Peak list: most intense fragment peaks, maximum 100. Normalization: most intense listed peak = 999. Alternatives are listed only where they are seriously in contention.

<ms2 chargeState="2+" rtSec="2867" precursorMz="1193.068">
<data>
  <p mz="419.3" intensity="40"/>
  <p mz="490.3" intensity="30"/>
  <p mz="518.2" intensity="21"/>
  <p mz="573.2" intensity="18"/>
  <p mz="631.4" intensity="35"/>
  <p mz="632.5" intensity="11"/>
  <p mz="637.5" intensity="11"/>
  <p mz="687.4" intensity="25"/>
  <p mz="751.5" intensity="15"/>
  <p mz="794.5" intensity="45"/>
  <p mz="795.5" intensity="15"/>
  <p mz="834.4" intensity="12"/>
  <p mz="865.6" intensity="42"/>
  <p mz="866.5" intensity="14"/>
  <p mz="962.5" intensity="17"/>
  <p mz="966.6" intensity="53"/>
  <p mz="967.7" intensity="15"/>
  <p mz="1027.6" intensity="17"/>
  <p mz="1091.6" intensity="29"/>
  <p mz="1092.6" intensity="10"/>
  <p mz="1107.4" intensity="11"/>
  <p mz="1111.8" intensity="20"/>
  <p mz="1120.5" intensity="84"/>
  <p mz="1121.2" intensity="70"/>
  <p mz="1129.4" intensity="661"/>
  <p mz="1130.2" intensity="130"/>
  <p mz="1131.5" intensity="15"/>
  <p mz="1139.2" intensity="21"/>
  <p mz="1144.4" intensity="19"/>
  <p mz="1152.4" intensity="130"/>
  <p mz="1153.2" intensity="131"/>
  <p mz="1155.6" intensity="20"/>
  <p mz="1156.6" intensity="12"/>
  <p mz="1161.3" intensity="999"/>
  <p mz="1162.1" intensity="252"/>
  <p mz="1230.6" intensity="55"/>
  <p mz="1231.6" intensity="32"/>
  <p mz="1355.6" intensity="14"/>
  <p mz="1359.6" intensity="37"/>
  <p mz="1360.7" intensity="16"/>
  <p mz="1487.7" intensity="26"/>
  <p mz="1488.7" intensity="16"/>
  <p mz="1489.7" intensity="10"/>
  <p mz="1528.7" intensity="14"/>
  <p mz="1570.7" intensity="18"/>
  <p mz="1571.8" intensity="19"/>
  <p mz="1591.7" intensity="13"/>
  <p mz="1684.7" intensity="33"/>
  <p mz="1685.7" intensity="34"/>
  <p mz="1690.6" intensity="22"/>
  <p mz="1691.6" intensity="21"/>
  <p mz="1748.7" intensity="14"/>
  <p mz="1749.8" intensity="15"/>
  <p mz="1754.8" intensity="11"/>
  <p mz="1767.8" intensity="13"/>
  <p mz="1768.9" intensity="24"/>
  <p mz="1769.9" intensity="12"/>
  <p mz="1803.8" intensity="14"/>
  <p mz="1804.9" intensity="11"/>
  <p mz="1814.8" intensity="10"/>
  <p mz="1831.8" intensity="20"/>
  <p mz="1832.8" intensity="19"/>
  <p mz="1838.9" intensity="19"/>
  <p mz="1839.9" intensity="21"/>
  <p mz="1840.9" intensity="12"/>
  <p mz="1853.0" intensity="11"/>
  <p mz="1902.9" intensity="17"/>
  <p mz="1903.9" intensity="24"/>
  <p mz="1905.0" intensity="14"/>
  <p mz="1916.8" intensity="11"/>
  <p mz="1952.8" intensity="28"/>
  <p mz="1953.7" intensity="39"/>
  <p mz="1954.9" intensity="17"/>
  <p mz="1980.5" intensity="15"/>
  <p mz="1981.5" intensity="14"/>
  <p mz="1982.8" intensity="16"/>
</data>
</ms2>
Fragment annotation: 518.2 y4; 631.4 y5; 794.5 y6; 865.6 y7; 966.6 y8; 1129.4 y9; 1230.6 y10; 1359.6 y11; 1487.7 y12; 419.3 b1; 490.3 b2; 1591.7 b11; 1754.8 b12; 632.5 y5 13C; 795.5 y6 13C; 866.5 y7 13C; 967.7 y8 13C; 1130.2 y9 13C; 1231.6 y10 13C; 1360.7 y11 13C; 1488.7 y12 13C
Peptide matches:
1. (+304.21)-NAM(+15.99)NM(+15.99)QETYTAYLIETR | 99%
Modifications: an iTRAQ 8-plex tag on the N-terminus, oxidation on M3 and oxidation on M5; Elemental formula: C94[13C]7H161N26[15N]O35S2; Calculated mass: 2384.1295 Da; Intensity explained: 34%; Bonds covered: 11 of 16; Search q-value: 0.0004; Order not shown by the fragments: M3-M5, I14-R17

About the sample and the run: The sample material stems from Rattus rattus. Sample details: material: INS-1E insulinoma cells; strain: INS-1E. Cleaved with trypsin. The fragmentation method was CID, and the measurements were made on LTQ Orbitrap Velos. Fragment tolerance: 0.5 m/z.